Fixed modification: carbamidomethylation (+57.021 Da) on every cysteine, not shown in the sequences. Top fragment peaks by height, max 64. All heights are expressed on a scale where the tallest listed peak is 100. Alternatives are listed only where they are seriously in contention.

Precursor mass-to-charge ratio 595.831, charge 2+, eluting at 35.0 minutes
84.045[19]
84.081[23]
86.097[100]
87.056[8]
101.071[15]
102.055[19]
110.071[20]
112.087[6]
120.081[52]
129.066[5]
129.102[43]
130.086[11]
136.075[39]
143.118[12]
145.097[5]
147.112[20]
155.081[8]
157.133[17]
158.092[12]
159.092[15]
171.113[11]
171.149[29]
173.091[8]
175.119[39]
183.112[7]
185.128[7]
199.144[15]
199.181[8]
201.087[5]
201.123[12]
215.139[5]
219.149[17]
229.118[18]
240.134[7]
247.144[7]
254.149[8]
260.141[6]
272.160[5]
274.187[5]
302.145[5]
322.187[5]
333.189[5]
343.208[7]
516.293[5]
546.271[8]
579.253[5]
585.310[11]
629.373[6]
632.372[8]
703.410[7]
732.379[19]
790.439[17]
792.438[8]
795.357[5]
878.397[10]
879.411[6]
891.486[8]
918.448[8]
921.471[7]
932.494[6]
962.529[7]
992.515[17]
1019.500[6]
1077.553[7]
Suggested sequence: VVAEYLNGAVR
Assignment confidence: 99%
Next best: nothing close
Modifications: none
Molecular formula: C53H87N15O16
Monoisotopic mass: 1189.6455 Da
Bonds covered: 7 of 10
From protein: Large ribosomal subunit protein mL43 (MRPL43, Q8N983)
Precursor neutral mass: 1189.647 Da
Residues the ladder does not order: N7-A9
Peak labels:
175.119,y1
274.187,y2
516.293,y5
629.373,y6
792.438,y7
921.471,y8
992.515,y9
199.144,b2
158.092,y1-NH3
171.149,a2
84.045,imm E-H2O
86.097,imm L/I
87.056,imm N
102.055,imm E
112.087,imm R-NH3
136.075,imm Y

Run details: Material from Homo sapiens was analysed. Recorded for this sample: strain: HBLAK; material: cultured cells; genotype: empty vector control; health: benign urothelial; medium: CnT-Prime epithelial culture medium. Proteins were proteolysed with trypsin. Precursors were fragmented using HCD; instrument: Q Exactive.